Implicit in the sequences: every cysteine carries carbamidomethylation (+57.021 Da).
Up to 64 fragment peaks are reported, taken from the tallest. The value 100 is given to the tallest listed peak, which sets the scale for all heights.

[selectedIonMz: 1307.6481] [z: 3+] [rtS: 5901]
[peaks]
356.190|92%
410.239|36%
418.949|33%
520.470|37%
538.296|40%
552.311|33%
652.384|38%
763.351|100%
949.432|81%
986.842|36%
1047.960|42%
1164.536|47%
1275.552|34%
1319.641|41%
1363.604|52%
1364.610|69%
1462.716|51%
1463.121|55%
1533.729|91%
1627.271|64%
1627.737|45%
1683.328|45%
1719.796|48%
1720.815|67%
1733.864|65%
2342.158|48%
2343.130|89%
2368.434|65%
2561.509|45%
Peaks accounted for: 763.35 y7, 356.19 b4, 1533.73 y29 2+, 2343.13 y20, 949.43 y8, 1364.61 y12 13C, 1720.82 y14, 1733.86 y32 2+, 1363.60 y12, 1462.72 y27 2+, 1164.54 y10, 1683.33 y31 2+, 538.30 b6-H2O, 1275.55 y11-NH3
Peptide: AGQVVTIWAAGAGATHSPPTDLVWK[+43.0058]AQNTWGCGNSLR
Match confidence: tentative

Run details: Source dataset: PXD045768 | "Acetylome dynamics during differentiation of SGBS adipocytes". Species sampled: Homo sapiens. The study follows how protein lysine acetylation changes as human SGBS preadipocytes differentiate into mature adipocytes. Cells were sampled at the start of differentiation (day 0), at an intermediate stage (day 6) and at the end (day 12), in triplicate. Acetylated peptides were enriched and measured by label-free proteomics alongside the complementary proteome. The sample: strain: SGBS; material: differentiating adipocytes (cells); treatment: adipogenic differentiation; extract: acetyl-lysine immunoaffinity enriched peptides. Protease for the digest: trypsin. The experiment used Q Exactive HF as its mass spectrometer.